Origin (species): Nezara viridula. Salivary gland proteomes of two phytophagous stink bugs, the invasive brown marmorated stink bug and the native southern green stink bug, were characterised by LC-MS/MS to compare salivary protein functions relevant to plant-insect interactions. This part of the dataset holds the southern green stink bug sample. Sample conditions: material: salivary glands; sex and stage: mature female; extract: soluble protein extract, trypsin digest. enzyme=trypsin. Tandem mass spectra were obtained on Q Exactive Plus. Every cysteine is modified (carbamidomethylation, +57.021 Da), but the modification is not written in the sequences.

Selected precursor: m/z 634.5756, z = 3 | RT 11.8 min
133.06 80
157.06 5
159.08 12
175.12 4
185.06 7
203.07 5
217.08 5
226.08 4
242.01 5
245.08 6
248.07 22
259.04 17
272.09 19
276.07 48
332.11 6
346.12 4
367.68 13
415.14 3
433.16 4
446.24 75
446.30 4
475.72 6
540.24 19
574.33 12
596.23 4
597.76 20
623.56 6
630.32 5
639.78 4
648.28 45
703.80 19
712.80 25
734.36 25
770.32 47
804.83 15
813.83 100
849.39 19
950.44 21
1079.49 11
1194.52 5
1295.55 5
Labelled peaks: y1 = 175.12, y4 = 446.24, y5 = 574.33, y6 = 734.36, y6^2+ = 367.68, y7 = 849.39, y8 = 950.44, y8^2+ = 475.72, y9 = 1079.49, y9^2+ = 540.24, y10 = 1194.52, y10^2+ = 597.76, y11 = 1295.55, y11^2+ = 648.28, y12^2+ = 712.80, y13^2+ = 770.32, y14^2+ = 813.83, y15^3+ = 596.23, b2 = 276.07, y12-18^2+ = 703.80, y14-18^2+ = 804.83, a2 = 248.07, internal SD-18 = 185.06, internal SD = 203.07, internal TD = 217.08, internal DE = 245.08, internal SDE = 332.11, internal DET = 346.12, internal SDET = 433.16
Best candidate: DCSDETDETDCKPSSR - confident
Chemical formula: C70H112N22O36S2
Monoisotopic mass: 1900.7051 Da
Precursor error: -0.1 ppm
Cleavages seen: 13 of 15
Source protein: Sortilin-related receptor (NEZAVI_LOCUS730, A0A9P0E3D8)
Taxon: Nezara viridula
Observed mass: 1900.705 Da
Residues the ladder does not order: P13-S15